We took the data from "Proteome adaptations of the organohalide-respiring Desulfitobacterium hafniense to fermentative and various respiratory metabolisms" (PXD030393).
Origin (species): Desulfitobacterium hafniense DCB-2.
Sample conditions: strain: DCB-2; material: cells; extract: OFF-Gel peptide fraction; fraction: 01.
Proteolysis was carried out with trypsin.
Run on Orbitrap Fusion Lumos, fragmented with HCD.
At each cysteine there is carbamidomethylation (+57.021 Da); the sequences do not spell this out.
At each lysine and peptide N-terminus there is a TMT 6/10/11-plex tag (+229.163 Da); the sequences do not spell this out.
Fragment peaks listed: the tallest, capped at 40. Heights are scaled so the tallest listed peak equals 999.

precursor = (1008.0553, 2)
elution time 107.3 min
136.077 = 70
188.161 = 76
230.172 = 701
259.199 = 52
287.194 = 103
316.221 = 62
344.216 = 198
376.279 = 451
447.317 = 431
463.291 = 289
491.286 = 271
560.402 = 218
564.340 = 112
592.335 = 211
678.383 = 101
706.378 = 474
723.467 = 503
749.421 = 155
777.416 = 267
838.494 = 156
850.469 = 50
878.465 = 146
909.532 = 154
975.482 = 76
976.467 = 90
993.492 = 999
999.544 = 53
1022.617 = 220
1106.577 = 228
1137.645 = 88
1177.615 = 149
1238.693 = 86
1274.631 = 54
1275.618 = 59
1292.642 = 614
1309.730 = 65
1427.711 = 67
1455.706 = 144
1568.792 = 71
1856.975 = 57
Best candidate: GGFTNATDLADYLAK, probability 0.99
Chemical formula: C85[13C]8H145N19[15N]2O28
Theoretical neutral mass: 2014.0777 Da
Mass error: +9.1 ppm
Bonds covered: 14 of 14
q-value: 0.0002
Protein's organism: Desulfitobacterium hafniense
Measured neutral mass: 2014.096 Da
Ions assigned: 136.077 is Y immonium | 230.172 is cleaved tag | 259.199 is a1 | 287.194 is b1 | 316.221 is a2 | 344.216 is b2 | 376.279 is y1 | 447.317 is y2 | 463.291 is a3 | 491.286 is b3 | 560.402 is y3 | 564.340 is a4 | 592.335 is b4 | 678.383 is a5 | 706.378 is b5 | 723.467 is y4 | 749.421 is a6 | 777.416 is b6 | 838.494 is y5 | 850.469 is a7 | 878.465 is b7 | 909.532 is y6 | 975.482 is b8-H2O | 976.467 is b8-NH3 | 993.492 is b8 | 999.544 is precursor-NH3++ | 1022.617 is y7 | 1106.577 is b9 | 1137.645 is y8 | 1177.615 is b10 | 1238.693 is y9 | 1274.631 is b11-H2O | 1275.618 is b11-NH3 | 1292.642 is b11 | 1309.730 is y10 | 1427.711 is a12 | 1455.706 is b12 | 1568.792 is b13